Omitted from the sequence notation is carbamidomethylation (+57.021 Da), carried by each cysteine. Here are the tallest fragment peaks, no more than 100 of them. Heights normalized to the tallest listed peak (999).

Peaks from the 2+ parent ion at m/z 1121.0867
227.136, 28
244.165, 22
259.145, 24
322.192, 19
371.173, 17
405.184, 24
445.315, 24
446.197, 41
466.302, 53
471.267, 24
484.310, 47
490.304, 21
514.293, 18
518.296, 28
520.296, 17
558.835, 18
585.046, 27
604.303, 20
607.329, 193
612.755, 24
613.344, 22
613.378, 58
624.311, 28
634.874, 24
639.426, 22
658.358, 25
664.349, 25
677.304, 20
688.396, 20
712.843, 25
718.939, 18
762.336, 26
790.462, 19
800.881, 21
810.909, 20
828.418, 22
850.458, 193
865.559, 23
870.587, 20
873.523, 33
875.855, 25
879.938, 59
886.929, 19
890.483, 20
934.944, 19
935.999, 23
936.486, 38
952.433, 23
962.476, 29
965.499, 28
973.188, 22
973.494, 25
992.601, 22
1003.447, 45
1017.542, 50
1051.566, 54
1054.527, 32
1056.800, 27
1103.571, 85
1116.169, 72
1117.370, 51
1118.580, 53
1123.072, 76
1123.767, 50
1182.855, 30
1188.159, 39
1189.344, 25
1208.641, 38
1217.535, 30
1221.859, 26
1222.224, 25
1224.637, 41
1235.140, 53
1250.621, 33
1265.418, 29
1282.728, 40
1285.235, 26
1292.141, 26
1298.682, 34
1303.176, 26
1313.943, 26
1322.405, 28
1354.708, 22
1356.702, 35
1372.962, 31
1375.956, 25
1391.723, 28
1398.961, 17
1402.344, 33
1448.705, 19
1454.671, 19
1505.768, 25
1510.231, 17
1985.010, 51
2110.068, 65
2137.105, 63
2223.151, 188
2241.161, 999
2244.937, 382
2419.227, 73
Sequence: ASVILFGTNNSSSISGVWVFR - 0.40
Measured neutral mass: 2240.159 Da
Peak labels: y2 322.192 | b5-H2O 466.302 | b5 484.310 | y11-NH3^2 604.303 | y4 607.329 | b6-H2O 613.378 | b7 688.396 | y7 850.458 | b10 1017.542 | y11 1224.637 | b14 1391.723 | precursor 2241.161

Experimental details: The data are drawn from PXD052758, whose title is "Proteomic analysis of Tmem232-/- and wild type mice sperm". The sample derives from Mus musculus. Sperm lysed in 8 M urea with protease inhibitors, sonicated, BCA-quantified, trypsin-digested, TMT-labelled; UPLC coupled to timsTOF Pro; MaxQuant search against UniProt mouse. Protein digestion was performed with trypsin. Instrument = timsTOF Pro. Fragment peaks have been charge-reduced to 1+ wherever their charge could be determined.